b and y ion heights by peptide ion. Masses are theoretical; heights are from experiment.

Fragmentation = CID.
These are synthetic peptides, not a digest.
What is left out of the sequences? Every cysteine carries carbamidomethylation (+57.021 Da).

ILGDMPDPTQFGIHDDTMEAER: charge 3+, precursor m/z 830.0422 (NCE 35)
  399.22;30 "b4"
  530.26;70 "b5"
  552.22;10 "y9²⁺"
  710.81;10 "y12²⁺"
  736.33;20 "y6"
  742.34;40 "b7"
  774.84;10 "y13²⁺"
  819.39;10 "b15²⁺"
  851.36;10 "y7"
  873.89;200 "y15²⁺"
  931.40;40 "y16²⁺"
  966.38;10 "y8"
  979.93;1000 "y17²⁺"
  1045.45;160 "y18²⁺"
  1102.96;30 "y19²⁺"
  1103.44;40 "y9"
  1131.48;570 "y20²⁺"
  1157.50;10 "b21²⁺"

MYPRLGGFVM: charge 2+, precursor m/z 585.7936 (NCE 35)
  249.13;79 "y2"
  295.11;259 "b2"
  331.18;22 "b5²⁺"
  388.20;22 "b7²⁺"
  390.22;22 "y7²⁺"
  392.16;56 "b3"
  396.20;56 "y3"
  438.74;989 "y8²⁺"
  453.22;146 "y4"
  461.73;101 "b8²⁺"
  510.24;1000 "y5"
  511.27;944 "b9²⁺"
  520.27;270 "y9²⁺"
  548.26;135 "b4"
  661.35;135 "b5"
  718.37;34 "b6"
  775.39;45 "b7"
  779.42;90 "y7"
  876.48;843 "y8"
  922.46;135 "b8"
  1021.53;214 "b9"
  1039.54;45 "y9"

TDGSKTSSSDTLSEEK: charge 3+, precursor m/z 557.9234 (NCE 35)
  203.10;10 "y3²⁺"
  217.08;100 "b2"
  245.12;20 "b5²⁺"
  246.62;30 "y4²⁺"
  274.10;70 "b3"
  276.16;140 "y2"
  295.64;30 "b6²⁺"
  303.16;40 "y5²⁺"
  339.16;60 "b7²⁺"
  353.68;150 "y6²⁺"
  361.14;30 "b4"
  382.67;40 "b8²⁺"
  405.20;210 "y3"
  411.20;80 "y7²⁺"
  426.19;160 "b9²⁺"
  454.71;140 "y8²⁺"
  483.70;570 "b10²⁺"
  489.23;280 "b5"
  492.23;1000 "y4"
  498.23;290 "y9²⁺"
  534.23;880 "b11²⁺"
  541.75;270 "y10²⁺"
  590.28;350 "b6"
  592.27;40 "y11²⁺"
  605.31;390 "y5"
  634.29;360 "b13²⁺"
  656.32;80 "y12²⁺"
  677.31;330 "b7"
  698.81;210 "b14²⁺"
  706.36;460 "y6"
  728.34;700 "y14²⁺"
  763.33;420 "b15²⁺"
  764.34;250 "b8"
  785.86;50 "y15²⁺"
  821.39;230 "y7"
  851.37;70 "b9"
  908.42;120 "y8"
  966.40;30 "b10"
  995.45;40 "y9"
  1067.45;30 "b11"
  1082.48;10 "y10"

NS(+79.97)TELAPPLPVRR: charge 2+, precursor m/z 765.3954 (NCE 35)
  331.22;20 "y2"
  369.24;40 "y6²⁺"
  417.77;280 "y7²⁺"
  430.29;10 "y3"
  453.29;210 "y8²⁺"
  509.83;340 "y9²⁺"
  512.14;40 "b4"
  527.34;340 "y4"
  574.35;200 "y10²⁺"
  625.22;1000 "b5"
  640.43;20 "y5"
  678.34;50 "b12²⁺"
  696.26;120 "b6"
  708.37;770 "y12²⁺"
  737.48;360 "y6"
  834.53;930 "y7"
  905.57;140 "y8"
  1003.45;90 "b9"
  1355.67;20 "b12"

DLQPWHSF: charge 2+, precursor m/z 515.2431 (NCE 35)
  229.12;110 "b2"
  253.12;10 "y2"
  357.18;220 "b3"
  390.18;30 "y3"
  401.19;190 "y6²⁺"
  454.23;10 "b4"
  457.73;20 "y7²⁺"
  576.26;10 "y4"
  640.31;20 "b5"
  673.31;1000 "y5"
  777.37;20 "b6"
  801.37;100 "y6"

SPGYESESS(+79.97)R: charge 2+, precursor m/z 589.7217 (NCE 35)
  175.12;170 "y1"
  185.09;160 "b2"
  242.11;270 "b3"
  323.12;20 "y5²⁺"
  342.12;100 "y2"
  387.64;140 "y6²⁺"
  405.18;730 "b4"
  429.15;220 "y3"
  469.17;80 "y7²⁺"
  497.68;1000 "y8²⁺"
  534.22;770 "b5"
  546.21;680 "y9²⁺"
  558.19;530 "y4"
  621.25;100 "b6"
  645.22;930 "y5"
  750.29;320 "b7"
  774.27;400 "y6"
  837.33;60 "b8"
  937.33;160 "y7"
  994.35;310 "y8"
  1004.32;180 "b9"
  1091.40;20 "y9"

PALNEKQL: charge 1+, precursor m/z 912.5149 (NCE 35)
  282.18;20 "b3"
  388.26;80 "y3"
  396.22;80 "b4"
  517.30;50 "y4"
  525.27;360 "b5"
  631.34;120 "y5"
  653.36;1000 "b6"
  744.43;170 "y6"
  781.42;790 "b7"
  815.46;30 "y7"